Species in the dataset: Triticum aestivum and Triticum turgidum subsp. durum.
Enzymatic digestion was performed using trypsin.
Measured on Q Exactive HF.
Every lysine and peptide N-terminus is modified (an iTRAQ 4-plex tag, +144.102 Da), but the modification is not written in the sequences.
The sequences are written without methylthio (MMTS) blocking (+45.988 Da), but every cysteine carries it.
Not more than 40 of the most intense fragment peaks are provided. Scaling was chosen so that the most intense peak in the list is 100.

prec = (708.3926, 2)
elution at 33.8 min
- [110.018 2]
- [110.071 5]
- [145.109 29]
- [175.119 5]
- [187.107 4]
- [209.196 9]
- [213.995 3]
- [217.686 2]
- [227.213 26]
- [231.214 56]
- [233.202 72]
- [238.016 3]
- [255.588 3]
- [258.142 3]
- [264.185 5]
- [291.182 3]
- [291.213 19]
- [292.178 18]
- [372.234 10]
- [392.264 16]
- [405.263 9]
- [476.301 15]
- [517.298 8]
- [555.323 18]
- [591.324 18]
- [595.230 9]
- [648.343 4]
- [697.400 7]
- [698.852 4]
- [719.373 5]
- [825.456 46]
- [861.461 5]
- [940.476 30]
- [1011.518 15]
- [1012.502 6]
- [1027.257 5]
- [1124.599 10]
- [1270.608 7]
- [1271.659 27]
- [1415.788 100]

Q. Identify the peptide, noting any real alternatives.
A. {"FLADGAAAYTK": "high"}

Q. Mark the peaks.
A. y1+ +K (291.213) | y2+ +T (392.264) | y3+ +Y (555.323) | y5+ +AA (697.400) | y7+ +GA (825.456) | y8+ +D (940.476) | y9+ +A (1011.518) | y10+ +L (1124.599) | b1+ +F (292.178) | b2+ +L (405.263) | b3+ +A (476.301) | b4+ +D (591.324) | b5+ +G (648.343) | b6+ +A (719.373) | b8+ +AA (861.461) | a1+ (264.185) | intact tag (145.109)

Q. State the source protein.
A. Glutaredoxin-dependent peroxiredoxin (CFC21_041970, A0A9R1FJW6, Triticum aestivum), residues 100 to 110 (shared; other genes: 2).

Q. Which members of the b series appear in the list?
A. b1, b2, b3, b4, b5, b6 and b8.